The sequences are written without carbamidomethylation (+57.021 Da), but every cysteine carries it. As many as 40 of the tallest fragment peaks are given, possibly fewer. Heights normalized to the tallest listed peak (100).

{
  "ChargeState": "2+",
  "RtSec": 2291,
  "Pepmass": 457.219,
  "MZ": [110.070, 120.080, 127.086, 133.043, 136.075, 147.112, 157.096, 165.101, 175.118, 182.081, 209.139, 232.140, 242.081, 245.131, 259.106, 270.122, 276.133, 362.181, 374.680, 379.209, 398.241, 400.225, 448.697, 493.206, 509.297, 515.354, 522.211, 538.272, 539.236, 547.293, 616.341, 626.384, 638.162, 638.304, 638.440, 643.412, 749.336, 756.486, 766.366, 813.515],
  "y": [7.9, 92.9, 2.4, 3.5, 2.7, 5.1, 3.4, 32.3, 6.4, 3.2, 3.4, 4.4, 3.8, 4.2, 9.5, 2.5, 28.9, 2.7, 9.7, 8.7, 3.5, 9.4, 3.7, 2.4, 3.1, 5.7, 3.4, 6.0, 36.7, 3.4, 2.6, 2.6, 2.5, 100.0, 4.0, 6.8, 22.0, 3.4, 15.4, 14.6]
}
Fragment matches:
120.080 → immonium F
133.043 → immonium C(cam)
175.118 → y1
232.140 → y2
259.106 → b2-NH3
270.122 → y4++
276.133 → b2
362.181 → y3-NH3
379.209 → y3
522.211 → y4-NH3
539.236 → y4
638.304 → y5
749.336 → y6-NH3
766.366 → y6
Sequence: FQVCFGR (0.99)
Modifications: only the fixed ones
Molecular formula: C41H60N12O10S
Explained intensity: 69%
Bond coverage: 6 of 6
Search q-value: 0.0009
Taxon: Homo sapiens

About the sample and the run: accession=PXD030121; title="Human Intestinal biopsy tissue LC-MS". The sample was sourced from Homo sapiens. Proteolytic enzyme: trypsin. Fragmentation was carried out by HCD, with Orbitrap Exploris 480 as the instrument.